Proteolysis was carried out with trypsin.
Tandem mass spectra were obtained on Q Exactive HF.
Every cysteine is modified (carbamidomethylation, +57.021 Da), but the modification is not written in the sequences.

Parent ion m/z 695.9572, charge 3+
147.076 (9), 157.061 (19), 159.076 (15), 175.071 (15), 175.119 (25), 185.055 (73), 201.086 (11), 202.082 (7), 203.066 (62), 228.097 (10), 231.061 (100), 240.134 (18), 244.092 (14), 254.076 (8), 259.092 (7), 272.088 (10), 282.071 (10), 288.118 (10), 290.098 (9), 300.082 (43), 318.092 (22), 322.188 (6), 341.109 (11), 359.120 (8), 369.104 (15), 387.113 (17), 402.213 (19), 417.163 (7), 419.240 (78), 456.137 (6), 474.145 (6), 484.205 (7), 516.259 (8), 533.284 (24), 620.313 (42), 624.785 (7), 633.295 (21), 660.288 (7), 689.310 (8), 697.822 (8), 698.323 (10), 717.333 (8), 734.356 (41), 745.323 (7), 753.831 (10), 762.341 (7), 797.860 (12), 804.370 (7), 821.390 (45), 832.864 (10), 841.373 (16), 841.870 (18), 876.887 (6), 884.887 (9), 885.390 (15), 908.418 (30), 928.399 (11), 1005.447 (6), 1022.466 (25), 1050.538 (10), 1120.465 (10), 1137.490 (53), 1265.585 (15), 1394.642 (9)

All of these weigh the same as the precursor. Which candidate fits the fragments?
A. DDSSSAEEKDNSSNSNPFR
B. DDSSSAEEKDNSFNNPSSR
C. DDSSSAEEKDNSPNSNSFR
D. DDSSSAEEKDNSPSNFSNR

Which one? A, DDSSSAEEKDNSSNSNPFR.

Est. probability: 0.99
Labelled peaks:
147.08	int(SS-CO)
157.06	int(SS-H2O)
159.08	int(SA)
175.07	int(SS)
175.12	y1
201.09	int(AE)
202.08	int(NS)
203.07	a2
231.06	b2
259.09	int(EE)
288.12	int(SAE)
290.10	a3
300.08	b3-H2O
318.09	b3
322.19	y2
387.11	b4-H2O
402.21	y3-NH3
417.16	int(SAEE)
419.24	y3
474.15	b5-H2O
516.26	y4-NH3
533.28	y4
620.31	y5
624.79	y11-NH3++
633.30	y11++
689.31	y12-NH3++
697.82	y12++
698.32	y12++ M+1
717.33	y6-NH3
734.36	y6
753.83	y13-NH3++
762.34	y13++
797.86	y14++
804.37	y7-NH3
821.39	y7
832.86	y15-NH3++
841.37	y15++
841.87	y15++ M+1
884.89	y16++
885.39	y16++ M+1
908.42	y8
928.40	y17++
1005.45	y9-NH3
1022.47	y9
1120.47	y10-NH3
1137.49	y10
1265.59	y11
1394.64	y12